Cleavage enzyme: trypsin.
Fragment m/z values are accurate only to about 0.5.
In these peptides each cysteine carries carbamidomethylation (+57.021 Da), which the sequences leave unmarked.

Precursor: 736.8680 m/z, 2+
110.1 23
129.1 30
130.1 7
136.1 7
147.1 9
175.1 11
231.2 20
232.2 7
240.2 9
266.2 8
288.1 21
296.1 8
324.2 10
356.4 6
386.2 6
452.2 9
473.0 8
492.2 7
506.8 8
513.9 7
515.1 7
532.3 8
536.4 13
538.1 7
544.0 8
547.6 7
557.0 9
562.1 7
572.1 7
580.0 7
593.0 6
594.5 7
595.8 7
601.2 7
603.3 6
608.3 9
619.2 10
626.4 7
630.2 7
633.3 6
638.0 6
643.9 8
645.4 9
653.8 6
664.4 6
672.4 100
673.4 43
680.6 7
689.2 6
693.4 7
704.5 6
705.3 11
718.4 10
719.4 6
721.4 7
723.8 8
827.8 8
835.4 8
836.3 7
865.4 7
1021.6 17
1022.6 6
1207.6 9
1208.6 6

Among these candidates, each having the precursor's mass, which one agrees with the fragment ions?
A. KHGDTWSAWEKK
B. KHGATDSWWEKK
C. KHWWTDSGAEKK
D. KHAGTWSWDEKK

C: KHWWTDSGAEKK. Looking at matched b and y ions, we get 4 for A, 4 for B, 10 for C and 5 for D.

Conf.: 0.99
Fragment matches:
mz,ion
672.4,y11++
129.1,y1-H2O
110.1,imm. H
1021.6,y9
619.2,y6
452.2,b3
1207.6,y10
147.1,y1
532.3,y5
835.4,y8
266.2,b2
721.4,b5-H2O
1022.6,y9 13C
1208.6,y10 13C
386.2,y3-H2O